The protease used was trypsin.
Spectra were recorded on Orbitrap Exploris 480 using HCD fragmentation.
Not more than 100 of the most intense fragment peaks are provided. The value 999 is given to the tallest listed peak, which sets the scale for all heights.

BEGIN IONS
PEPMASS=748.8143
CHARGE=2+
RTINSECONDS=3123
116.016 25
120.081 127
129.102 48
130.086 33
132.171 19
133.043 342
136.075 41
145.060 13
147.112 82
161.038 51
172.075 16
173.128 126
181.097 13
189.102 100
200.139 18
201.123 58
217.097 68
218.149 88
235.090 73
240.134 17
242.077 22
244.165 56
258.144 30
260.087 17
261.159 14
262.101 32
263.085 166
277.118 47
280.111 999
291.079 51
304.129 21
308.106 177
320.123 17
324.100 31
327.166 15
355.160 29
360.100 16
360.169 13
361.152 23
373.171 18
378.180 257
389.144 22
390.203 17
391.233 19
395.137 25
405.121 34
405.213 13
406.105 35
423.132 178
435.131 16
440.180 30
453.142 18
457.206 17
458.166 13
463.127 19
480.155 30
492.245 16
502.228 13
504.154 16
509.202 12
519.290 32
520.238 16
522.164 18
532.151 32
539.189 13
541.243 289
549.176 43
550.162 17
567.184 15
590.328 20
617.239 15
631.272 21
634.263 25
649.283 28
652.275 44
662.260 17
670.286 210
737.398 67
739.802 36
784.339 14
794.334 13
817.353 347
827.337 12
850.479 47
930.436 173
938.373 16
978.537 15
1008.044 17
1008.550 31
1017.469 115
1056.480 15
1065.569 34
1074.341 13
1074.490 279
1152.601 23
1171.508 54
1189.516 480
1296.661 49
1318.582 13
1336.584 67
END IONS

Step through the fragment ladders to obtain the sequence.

Taking the precursor at m/z 748.8143 with its charge of 2+, we get a neutral mass of 1495.614 Da.

y ions: C-terminus first, starting mass water plus a proton (19.018):
y1 147.112: +128.094 = K
y2 218.149: +71.037 = A
y3 378.180: +160.031 = C(+57.02)
y4 541.243: +163.063 = Y
y5 670.286: +129.043 = E
y6 817.353: +147.067 = F
y7 930.436: +113.083 = L/I
y8 1017.469: +87.033 = S
y9 1074.490: +57.021 = G
y10 1189.516: +115.026 = D
y11 1336.584: +147.068 = F
Going from the last y ion to the whole peptide (MH+): 160.04 = C(+57.02)

b-ion ladder, read starting at the N-terminus, from a single proton (1.007):
b2 308.106: +307.099 = a gap (could be C(+57.02) + F, in either order)
b3 423.132: +115.026 = D
b4 480.155: +57.023 = G
b5 567.184: +87.029 = S
b7 827.337: +260.153 = a gap (could be F + L/I, in either order)

The matching peptide is C(+57.02)FDGSLFEYC(+57.02)AK; 1495.611 Da is its calculated mass. The steps do not tell L from I, so the letters chosen there are not shown by the ladders.

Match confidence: firm, 99%
Fragment ions: 120.081 = imm(F) | 129.102 = y1-18 | 130.086 = y1-17 | 133.043 = a1 | 136.075 = imm(Y) | 145.060 = int GS | 147.112 = y1 | 200.139 = y2-18 | 201.123 = y2-17 | 218.149 = y2 | 240.134 = int GSL-18 | 242.077 = int DGS-18 | 258.144 = int GSL | 260.087 = int DGS | 261.159 = int LF | 277.118 = int FE | 280.111 = a2 | 308.106 = b2 | 320.123 = int FDG | 324.100 = int YC(+57.02) | 360.169 = y3-18 | 361.152 = y3-17 | 373.171 = int DGSL | 378.180 = y3 | 390.203 = int LFE | 395.137 = a3 | 405.121 = b3-18 | 405.213 = int GSLF | 423.132 = b3 | 435.131 = int EYC(+57.02)-18 | 440.180 = int FEY | 453.142 = int EYC(+57.02) | 457.206 = y7-17^2+ | 480.155 = b4 | 539.189 = a5 | 541.243 = y4 | 549.176 = b5-18 | 567.184 = b5 | 652.275 = y5-18 | 662.260 = b6-18 | 670.286 = y5 | 739.802 = precursor-18^2+ | 817.353 = y6 | 827.337 = b7 | 930.436 = y7 | 938.373 = b8-18 | 1017.469 = y8 | 1056.480 = y9-18 | 1074.490 = y9 | 1171.508 = y10-18 | 1189.516 = y10 | 1318.582 = y11-18 | 1336.584 = y11